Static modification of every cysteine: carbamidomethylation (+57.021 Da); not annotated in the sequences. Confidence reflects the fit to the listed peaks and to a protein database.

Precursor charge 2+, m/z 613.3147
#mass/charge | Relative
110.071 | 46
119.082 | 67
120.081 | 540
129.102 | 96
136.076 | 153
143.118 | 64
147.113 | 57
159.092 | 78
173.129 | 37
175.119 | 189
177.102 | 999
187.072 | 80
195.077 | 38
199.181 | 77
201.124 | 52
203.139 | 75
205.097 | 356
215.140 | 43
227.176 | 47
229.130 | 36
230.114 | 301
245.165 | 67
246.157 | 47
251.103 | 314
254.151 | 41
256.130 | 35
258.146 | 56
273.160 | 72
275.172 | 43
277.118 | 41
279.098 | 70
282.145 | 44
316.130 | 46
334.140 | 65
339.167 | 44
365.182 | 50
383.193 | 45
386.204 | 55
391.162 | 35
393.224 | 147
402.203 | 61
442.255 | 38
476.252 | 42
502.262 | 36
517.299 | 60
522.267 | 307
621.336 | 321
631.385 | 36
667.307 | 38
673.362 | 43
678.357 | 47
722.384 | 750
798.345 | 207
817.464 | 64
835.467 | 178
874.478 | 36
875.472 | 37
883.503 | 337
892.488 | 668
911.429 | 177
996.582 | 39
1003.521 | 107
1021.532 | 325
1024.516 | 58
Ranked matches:
  GFEGLTVEFAR (firm)
PTMs: none
Chemical formula: C56H84N14O17
Precursor error: +0.8 ppm
Observed mass: 1224.615 Da
Fragment annotation: imm F 120.081 | int(TV-CO) 173.129 | y1 175.119 | a2 177.102 | int(EG) 187.072 | int(TV) 201.124 | b2 205.097 | int(LT) 215.140 | y2-NH3 229.130 | y2 246.157 | int(FE) 277.118 | b3-H2O 316.130 | b3 334.140 | b4 391.162 | y3 393.224 | y9-H2O^2 502.262 | y4 522.267 | y5 621.336 | y6 722.384 | y7-H2O 817.464 | y7 835.467 | y8-H2O 874.478 | y8 892.488 | y9-H2O 1003.521 | y9 1021.532

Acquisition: The sample was digested using trypsin. Note that the data were acquired on Orbitrap Exploris 480 with HCD fragmentation.